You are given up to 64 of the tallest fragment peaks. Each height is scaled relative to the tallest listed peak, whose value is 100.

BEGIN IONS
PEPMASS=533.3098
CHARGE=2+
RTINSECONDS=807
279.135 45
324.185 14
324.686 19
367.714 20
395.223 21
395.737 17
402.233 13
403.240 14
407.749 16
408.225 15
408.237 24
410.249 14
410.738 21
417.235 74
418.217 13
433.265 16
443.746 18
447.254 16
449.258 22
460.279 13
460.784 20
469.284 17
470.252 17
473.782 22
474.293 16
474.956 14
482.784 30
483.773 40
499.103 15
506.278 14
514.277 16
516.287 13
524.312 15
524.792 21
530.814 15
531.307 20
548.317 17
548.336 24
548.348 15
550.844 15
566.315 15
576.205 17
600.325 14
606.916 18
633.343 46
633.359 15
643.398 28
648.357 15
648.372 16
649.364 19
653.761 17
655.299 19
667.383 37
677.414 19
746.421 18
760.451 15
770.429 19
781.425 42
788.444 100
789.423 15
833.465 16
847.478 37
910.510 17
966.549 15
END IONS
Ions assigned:
| m/z | ion |
|---|---|
| 408.225 | b8-H2O 2+ |
| 417.235 | b8 2+ |
| 433.265 | y4 |
| 473.782 | b9 2+ |
| 483.773 | y9 2+ |
| 524.792 | precursor-NH3 2+ |
| 548.317 | internal-PHLSL |
| 633.343 | b6 |
| 649.364 | y6-H2O |
| 667.383 | y6 |
| 746.421 | b7 |
| 781.425 | y7 |
| 833.465 | b8 |
| 966.549 | y9 |
Proposed sequence: VGKNPHLSLT (99%)
Mods: none
Chemical formula: C47H80N14O14
Calculated monoisotopic mass: 1064.5978 Da
Explained intensity: 29%

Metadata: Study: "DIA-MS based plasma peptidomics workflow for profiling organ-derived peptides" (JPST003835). The sample was obtained from Mus musculus. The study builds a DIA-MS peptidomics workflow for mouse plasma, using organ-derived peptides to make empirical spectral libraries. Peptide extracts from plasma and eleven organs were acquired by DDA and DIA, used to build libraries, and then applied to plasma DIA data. Sample details: material: liver; extract: endogenous peptide extract. The spectra come from peptides that were not subjected to protease digestion. The peptides were measured on timsTOF HT.